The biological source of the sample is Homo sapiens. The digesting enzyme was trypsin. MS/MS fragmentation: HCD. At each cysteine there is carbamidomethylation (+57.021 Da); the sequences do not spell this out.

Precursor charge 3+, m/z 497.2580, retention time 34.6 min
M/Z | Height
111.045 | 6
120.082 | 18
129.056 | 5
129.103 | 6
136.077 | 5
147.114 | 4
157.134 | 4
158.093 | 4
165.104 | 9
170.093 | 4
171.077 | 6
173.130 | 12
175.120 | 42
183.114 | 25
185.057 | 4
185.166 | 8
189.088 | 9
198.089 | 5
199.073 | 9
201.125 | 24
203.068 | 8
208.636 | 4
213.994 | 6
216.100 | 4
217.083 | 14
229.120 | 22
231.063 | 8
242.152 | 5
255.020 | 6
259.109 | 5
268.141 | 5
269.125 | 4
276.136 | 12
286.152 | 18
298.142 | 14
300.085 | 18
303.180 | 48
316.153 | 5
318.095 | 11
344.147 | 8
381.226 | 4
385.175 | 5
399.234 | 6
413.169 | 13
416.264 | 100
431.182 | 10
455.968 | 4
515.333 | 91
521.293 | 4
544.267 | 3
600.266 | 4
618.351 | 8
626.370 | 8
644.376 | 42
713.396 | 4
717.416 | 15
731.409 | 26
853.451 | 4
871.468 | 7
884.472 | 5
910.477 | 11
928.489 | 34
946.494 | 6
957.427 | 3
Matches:
1. LDDSLGGTSEVIQR | 99%
Precursor mass error: +6.8 ppm; Intensity explained: 75%; Bonds covered: 10 of 13; Protein match: Paired amphipathic helix protein Sin3b (SIN3B, O75182); Residues: 528-541; Organism: Homo sapiens; Measured neutral mass: 1488.752 Da
Ions assigned: y1 at 175.120, y2 at 303.180, y3 at 416.264, y3²⁺ at 208.636, y4 at 515.333, y5 at 644.376, y6 at 731.409, y9 at 946.494, b2 at 229.120, b3 at 344.147, b4 at 431.182, b5 at 544.267, y1-NH3 at 158.093, y2-NH3 at 286.152, y3-NH3 at 399.234, y5-H2O at 626.370, y6-H2O at 713.396, y8-H2O at 871.468, y9-H2O at 928.489, y10-H2O²⁺ at 521.293, b4-H2O at 413.169, b10-H2O at 957.427, a2 at 201.125, a3 at 316.153, int TS-H2O at 171.077, int DS-H2O at 185.057, int TS at 189.088, int GGT-H2O at 198.089, int SE-H2O at 199.073, int DS at 203.068, int GGT at 216.100, int SE at 217.083, int DD at 231.063, int IQ at 242.152, int DDS-H2O at 300.085, int DDS at 318.095